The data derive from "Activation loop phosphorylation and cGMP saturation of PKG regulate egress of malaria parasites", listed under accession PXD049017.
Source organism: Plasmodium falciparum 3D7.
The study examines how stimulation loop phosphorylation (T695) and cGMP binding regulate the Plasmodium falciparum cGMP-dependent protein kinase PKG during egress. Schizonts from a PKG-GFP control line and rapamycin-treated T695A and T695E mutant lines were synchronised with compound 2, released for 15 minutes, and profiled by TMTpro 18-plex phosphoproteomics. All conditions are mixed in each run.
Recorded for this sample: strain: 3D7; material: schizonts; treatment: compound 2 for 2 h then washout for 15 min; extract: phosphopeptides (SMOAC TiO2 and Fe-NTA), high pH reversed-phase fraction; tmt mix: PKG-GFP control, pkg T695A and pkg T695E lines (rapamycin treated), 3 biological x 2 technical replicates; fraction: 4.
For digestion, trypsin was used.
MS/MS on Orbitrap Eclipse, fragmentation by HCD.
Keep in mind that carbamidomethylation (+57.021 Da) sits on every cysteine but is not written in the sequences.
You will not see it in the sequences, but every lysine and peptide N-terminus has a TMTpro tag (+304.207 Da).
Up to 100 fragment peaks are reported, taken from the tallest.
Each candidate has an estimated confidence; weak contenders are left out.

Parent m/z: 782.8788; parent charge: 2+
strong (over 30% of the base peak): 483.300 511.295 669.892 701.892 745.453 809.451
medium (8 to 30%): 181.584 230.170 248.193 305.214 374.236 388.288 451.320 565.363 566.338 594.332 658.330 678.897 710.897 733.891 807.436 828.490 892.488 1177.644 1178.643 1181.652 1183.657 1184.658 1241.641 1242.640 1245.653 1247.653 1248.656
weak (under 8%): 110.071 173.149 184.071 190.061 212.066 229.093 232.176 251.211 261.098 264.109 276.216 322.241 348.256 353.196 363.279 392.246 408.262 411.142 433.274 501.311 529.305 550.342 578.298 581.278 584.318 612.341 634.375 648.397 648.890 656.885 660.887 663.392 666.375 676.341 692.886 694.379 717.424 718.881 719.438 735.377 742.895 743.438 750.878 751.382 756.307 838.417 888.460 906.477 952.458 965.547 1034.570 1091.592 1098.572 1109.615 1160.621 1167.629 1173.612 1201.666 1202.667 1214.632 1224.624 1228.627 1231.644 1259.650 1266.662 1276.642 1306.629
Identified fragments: Imm-H at 110.07, cleaved tag at 305.21, y1+ at 451.32, b2-H3PO4+ at 511.30, y2+ at 565.36, a2+ at 581.28, y3-CH4SO+ at 648.40, b3-H3PO4+ at 658.33, parent-H3PO4++ at 733.89, y4-CH4SO+ at 745.45, parent-CH4SO++ at 750.88, parent-CH4SO++ iso1 at 751.38, b3+ at 756.31, y4+ at 809.45, y5-CH4SO+ at 892.49
Best hit: S[+79.9663]HM[+15.9949]PM[+15.9949]NK [90%]
Modifications: phosphorylation on S1, oxidation on M3 and oxidation on M5
Theoretical neutral mass: 1563.7436 Da
Precursor mass error: -0.3 ppm
Share of listed intensity explained: 25%
Bond coverage: 3 of 6
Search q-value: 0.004
Observed mass: 1563.743 Da
Residues the ladder does not order: S1-M3, P4-M5